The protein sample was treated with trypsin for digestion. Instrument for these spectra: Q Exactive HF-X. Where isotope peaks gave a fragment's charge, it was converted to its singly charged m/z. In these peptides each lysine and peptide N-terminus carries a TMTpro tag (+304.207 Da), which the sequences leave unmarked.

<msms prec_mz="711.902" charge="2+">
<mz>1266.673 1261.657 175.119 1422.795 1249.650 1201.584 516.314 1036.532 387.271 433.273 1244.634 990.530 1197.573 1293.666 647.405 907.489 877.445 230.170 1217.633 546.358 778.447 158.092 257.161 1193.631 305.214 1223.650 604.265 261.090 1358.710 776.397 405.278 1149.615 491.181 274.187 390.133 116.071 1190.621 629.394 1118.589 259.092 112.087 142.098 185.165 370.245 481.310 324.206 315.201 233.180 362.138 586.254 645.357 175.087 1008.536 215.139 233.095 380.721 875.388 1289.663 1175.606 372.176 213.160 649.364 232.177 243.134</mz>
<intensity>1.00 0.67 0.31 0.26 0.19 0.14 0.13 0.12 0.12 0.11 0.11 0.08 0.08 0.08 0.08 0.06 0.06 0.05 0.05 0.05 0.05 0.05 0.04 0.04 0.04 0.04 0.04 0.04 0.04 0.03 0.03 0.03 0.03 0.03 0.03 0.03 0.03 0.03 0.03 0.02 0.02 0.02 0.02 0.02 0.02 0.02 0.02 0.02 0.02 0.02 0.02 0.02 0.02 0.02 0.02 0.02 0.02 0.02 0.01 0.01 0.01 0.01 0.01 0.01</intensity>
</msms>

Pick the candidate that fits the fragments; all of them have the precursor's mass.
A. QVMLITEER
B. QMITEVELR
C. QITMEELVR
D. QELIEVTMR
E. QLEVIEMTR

Select C (QITMEELVR).

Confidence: confident, 99%
Peak annotations: 112.087 immonium R-NH3 | 158.092 y1-NH3 | 175.119 y1 | 257.161 y2-NH3 | 274.187 y2 | 305.214 tag ion | 362.138 int(TME) | 370.245 y3-NH3 | 372.176 int(EEL) | 387.271 y3 | 390.133 int(MEE) | 405.278 a1 | 433.273 b1 | 491.181 int(TMEE) | 516.314 y4 | 546.358 b2 | 629.394 b3-H2O | 645.357 y5 | 647.405 b3 | 776.397 y6 | 778.447 b4 | 877.445 y7 | 907.489 b5 | 990.530 y8 | 1008.536 a6 | 1036.532 b6 | 1149.615 b7 | 1422.795 precursor